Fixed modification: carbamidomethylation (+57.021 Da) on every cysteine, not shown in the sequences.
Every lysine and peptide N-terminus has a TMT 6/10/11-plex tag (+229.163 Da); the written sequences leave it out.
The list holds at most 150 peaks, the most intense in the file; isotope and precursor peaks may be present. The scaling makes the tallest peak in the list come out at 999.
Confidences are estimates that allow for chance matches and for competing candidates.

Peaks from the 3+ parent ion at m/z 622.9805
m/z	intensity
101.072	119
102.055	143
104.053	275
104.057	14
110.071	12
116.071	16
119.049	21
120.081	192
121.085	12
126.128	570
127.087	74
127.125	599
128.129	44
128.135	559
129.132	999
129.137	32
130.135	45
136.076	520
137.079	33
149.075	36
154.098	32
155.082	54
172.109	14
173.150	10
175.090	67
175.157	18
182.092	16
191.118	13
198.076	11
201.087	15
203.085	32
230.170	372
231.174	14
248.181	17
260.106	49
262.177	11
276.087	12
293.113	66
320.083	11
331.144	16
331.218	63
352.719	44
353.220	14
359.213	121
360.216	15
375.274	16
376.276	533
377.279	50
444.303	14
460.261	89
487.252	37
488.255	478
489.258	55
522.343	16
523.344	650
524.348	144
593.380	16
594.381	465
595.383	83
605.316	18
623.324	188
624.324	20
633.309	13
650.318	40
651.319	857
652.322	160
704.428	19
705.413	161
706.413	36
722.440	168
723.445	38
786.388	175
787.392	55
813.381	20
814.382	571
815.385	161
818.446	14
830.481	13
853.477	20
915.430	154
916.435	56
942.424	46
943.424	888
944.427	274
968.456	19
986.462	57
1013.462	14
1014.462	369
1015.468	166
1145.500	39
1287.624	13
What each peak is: 376.28: y1, 523.34: y2, 262.18: y2²⁺, 594.38: y3, 722.44: y4, 853.48: y5, 359.21: b1, 488.26: b2, 651.32: b3, 814.38: b4, 943.42: b5, 1014.46: b6, 1145.50: b7, 704.43: y4-H2O, 705.41: y4-NH3, 633.31: b3-H2O, 331.22: a1, 460.26: a2, 786.39: a4, 915.43: a5, 986.46: a6, 175.09: int AM-CO, 201.09: int EA, 203.09: int AM, 260.11: int MQ, 293.11: int EY, 331.14: int AMQ, 101.07: imm. Q, 102.06: imm. E, 104.05: imm. M, 120.08: imm. F, 136.08: imm. Y, 230.17: tag ion, 126.13: tag reporter, 127.13: tag reporter, 128.13: tag reporter, 128.14: tag reporter, 129.13: tag reporter, 129.14: tag reporter, 130.14: tag reporter, 121.09: imm. F M+1, 137.08: imm. Y M+1, 231.17: tag ion M+1, 360.22: b1 M+1, 377.28: y1 M+1, 489.26: b2 M+1, 524.35: y2 M+1, 595.38: y3 M+1, 652.32: b3 M+1, 706.41: y4-NH3 M+1, 723.45: y4 M+1, 787.39: a4 M+1, 815.39: b4 M+1, 916.44: a5 M+1, 944.43: b5 M+1, 1015.47: b6 M+1
Ranked matches:
* EEYYEAMQAFK	firm
Modified residues: only the fixed ones | Calculated mass: 1865.9275 Da | Explained intensity: 93% | Protein: Serotransferrin (tfa, B8JL43) | Taxon: Danio rerio | Residues whose order the peaks leave open: none

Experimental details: The sample was prepared from Danio rerio. Recorded for this sample: material: testis; time: 21 days exposure. Digested with trypsin. What were the spectra measured on? Q Exactive.